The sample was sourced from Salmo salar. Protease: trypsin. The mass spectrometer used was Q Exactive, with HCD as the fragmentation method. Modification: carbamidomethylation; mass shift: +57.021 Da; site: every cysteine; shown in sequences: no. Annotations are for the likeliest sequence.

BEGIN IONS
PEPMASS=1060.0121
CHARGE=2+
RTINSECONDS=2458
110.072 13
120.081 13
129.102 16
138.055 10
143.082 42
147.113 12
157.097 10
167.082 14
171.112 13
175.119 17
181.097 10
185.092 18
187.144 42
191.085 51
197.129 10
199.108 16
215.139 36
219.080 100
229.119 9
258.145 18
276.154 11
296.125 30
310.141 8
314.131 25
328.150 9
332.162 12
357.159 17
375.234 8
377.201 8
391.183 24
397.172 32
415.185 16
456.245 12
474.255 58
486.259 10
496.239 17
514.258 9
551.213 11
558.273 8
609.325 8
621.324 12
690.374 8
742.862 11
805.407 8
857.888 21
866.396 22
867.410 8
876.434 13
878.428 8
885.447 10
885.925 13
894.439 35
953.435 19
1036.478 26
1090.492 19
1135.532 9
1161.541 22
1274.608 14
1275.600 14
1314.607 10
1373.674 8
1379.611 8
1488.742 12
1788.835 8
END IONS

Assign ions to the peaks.
147.11  y1
276.15  y2
377.20  y3
474.26  y4
621.32  y5
866.40  y7
953.44  y8
1090.49  y9
1161.54  y10
1274.61  y11
1373.67  y12
894.44  y16^2
219.08  b2
332.16  b3
129.10  y1-H2O
258.15  y2-H2O
456.25  y4-H2O
885.45  y16-H2O^2
885.93  y16-NH3^2
191.09  a2
157.10  int(PS-CO)
167.08  int(PS-H2O)
171.11  int(PT-CO)
181.10  int(PT-H2O)
185.09  int(PS)
199.11  int(PT)
296.13  int(PSE-H2O)
310.14  int(PTE-H2O)
314.13  int(PSE)
328.15  int(PTE)
110.07  H immonium
120.08  F immonium

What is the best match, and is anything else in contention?
SMLPSETVIAHSMNFPTEK - secure